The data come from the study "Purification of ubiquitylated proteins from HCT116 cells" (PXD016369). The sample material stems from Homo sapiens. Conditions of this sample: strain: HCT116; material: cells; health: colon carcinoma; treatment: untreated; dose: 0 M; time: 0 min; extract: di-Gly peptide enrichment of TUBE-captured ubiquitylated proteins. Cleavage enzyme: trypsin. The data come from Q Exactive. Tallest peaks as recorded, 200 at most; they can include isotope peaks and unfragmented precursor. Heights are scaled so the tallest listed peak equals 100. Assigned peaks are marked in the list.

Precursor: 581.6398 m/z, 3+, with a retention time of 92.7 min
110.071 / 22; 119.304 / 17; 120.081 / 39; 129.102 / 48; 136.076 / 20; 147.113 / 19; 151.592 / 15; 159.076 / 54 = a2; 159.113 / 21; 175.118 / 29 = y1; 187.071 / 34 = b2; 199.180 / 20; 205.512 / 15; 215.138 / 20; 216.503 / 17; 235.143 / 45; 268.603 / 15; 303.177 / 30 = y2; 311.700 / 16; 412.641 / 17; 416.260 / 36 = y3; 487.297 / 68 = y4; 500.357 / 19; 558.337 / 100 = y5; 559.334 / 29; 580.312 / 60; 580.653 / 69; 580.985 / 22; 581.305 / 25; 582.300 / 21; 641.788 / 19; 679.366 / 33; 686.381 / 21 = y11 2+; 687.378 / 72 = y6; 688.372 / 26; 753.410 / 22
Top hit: DANAK[+114.0429]LSELEAALQR (confidence 0.99)
Modifications: a diglycine remnant of ubiquitin on K5; Elemental formula: C72H123N23O27; Monoisotopic mass: 1741.8959 Da; Mass error: +1.0 ppm; Share of listed intensity explained: 38%; Organism: Homo sapiens; Residues whose order the peaks leave open: D1-A2, N3-A4, K5-L9